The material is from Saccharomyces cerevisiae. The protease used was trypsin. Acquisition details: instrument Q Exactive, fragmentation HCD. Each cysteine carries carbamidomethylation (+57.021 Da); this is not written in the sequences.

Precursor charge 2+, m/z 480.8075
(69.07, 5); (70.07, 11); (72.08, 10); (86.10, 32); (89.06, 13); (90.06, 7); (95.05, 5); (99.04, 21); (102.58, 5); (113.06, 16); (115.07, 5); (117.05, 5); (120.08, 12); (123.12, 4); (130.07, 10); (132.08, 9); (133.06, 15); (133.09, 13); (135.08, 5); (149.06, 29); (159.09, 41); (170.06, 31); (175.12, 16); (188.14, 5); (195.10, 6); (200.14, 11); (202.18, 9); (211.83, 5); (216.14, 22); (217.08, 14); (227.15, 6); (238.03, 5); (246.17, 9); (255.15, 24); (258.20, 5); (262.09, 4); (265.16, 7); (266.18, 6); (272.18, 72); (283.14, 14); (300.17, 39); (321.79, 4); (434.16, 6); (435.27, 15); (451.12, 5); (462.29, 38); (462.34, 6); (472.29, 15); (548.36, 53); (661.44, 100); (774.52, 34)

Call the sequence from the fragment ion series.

Given a precursor m/z of 480.8075 and a charge of 2+, the neutral mass equals 959.600 Da.

Series: y; read from: C-terminus; start: water plus a proton (19.018):
y1 175.12: +156.10 = R
y3 435.27: +260.15 = a gap (could be F + L/I, in either order)
y4 548.36: +113.09 = L/I
y5 661.44: +113.08 = L/I
y6 774.52: +113.08 = L/I
Gap between the last y ion and the whole peptide (MH+): 186.09 = W

The steps fix WLLL[gap 260.15]R, where a mass stands for residues that they leave open. Read L as L or I.

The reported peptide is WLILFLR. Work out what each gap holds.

The gap of 260.15 is FL, calculated 260.152.
Calculated mass 959.596 Da; observed 959.600 Da.

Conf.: 0.99
Fragment ions: 175.12 -> y1 | 435.27 -> y3 | 548.36 -> y4 | 661.44 -> y5 | 774.52 -> y6 | 300.17 -> b2 | 272.18 -> a2 | 472.29 -> precursor-NH3^2 | 86.10 -> immonium L/I | 120.08 -> immonium F | 159.09 -> immonium W